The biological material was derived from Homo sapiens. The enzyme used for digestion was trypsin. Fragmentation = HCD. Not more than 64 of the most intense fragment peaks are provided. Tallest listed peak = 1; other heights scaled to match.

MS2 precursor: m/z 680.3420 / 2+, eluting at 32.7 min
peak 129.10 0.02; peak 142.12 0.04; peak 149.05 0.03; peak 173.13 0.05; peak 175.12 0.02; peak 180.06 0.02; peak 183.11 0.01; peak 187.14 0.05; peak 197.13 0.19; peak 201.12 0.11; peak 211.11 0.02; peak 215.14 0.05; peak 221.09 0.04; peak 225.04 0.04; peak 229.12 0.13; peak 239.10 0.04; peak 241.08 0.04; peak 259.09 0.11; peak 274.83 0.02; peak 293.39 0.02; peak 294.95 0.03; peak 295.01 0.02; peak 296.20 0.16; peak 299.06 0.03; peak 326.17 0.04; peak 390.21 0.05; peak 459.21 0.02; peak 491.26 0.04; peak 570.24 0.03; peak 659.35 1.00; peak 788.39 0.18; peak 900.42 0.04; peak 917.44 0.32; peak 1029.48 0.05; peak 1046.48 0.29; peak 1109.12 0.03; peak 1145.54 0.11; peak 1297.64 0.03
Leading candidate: LTVQ[+0.9840]EEPATTNR
Estimated confidence: 0.99
Other contenders: n/a
Elemental formula: C56H94N16O23
Calculated mass: 1358.6678 Da
Error: +1.2 ppm
Explained intensity: 84%
Cleavages seen: 8 of 11
Protein's organism: Homo sapiens
Measured neutral mass: 1358.669 Da
Stretches of unproven order: L1-T2, P7-A8, T10-N11
Explained peaks: int(TV-CO) = 173.13, y1 = 175.12, int(TV-H2O) = 183.11, a2 = 187.14, b2-H2O = 197.13, int(TV) = 201.12, b2 = 215.14, int(VQ[+0.9840]) = 229.12, int(Q[+0.9840]E-H2O) = 241.08, int(Q[+0.9840]E) = 259.09, b3-H2O = 296.20, y3 = 390.21, int(TVQ[+0.9840]E) = 459.21, y4 = 491.26, y6 = 659.35, y7 = 788.39, y8-NH3 = 900.42, y8 = 917.44, y9 = 1046.48, y10 = 1145.54